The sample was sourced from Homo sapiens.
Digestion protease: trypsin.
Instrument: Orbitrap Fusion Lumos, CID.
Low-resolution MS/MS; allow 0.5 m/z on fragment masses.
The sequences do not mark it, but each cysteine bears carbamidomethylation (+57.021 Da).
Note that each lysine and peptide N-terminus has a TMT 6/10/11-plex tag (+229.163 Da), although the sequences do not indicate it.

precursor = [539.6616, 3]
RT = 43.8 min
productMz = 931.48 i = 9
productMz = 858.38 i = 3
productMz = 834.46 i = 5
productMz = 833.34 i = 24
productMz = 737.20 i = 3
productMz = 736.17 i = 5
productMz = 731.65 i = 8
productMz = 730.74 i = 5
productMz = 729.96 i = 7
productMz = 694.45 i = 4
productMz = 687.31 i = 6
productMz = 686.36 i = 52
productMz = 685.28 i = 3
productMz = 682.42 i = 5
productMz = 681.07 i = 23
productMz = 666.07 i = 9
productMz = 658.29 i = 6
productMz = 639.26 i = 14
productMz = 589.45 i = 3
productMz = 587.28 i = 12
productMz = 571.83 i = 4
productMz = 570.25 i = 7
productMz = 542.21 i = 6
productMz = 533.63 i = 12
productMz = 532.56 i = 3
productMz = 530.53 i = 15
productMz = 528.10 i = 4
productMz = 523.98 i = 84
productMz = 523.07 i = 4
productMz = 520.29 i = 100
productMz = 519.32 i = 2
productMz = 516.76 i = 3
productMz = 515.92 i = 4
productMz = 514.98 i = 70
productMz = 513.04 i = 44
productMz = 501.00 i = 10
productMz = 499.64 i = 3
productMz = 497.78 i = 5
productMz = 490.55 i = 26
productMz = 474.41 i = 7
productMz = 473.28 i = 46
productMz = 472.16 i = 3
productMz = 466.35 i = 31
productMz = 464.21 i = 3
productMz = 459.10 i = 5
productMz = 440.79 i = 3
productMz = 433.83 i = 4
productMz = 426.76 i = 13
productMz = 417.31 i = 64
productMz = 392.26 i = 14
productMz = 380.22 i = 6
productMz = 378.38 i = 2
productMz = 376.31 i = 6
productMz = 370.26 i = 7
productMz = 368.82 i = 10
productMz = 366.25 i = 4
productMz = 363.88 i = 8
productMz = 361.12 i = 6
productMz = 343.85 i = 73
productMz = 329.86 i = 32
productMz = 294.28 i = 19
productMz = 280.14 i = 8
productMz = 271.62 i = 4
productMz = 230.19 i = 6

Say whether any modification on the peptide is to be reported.
Yes, the peptide bears phosphorylation on S6.

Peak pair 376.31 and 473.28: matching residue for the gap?
They sit 96.97 apart, and that matches proline (P) (residue mass 97.05).

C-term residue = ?
The residue is lysine (K).

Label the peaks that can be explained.
271.62 is y3-H3PO4++, 294.28 is b1++, 343.85 is b2++, 368.82 is y5-H3PO4++ or y4++, 376.31 is y1, 392.26 is b3++, 417.31 is y6-H3PO4++ or y5++, 440.79 is b4++, 466.35 is y6++, 473.28 is y2, 474.41 is y2 13C, 523.98 is b6-H3PO4++, 533.63 is prec-H2O+++, 542.21 is y3-H3PO4, 587.28 is b1, 639.26 is y4-H3PO4, 686.36 is b2, 687.31 is b2 13C, 833.34 is y6-H3PO4, 931.48 is y6

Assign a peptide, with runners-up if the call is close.
KVPPPS[Phospho]PK 99%

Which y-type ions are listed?
y1, y2 and y6.

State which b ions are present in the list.
b1, b2, b3 and b4.

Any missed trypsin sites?
n = 1; after K1.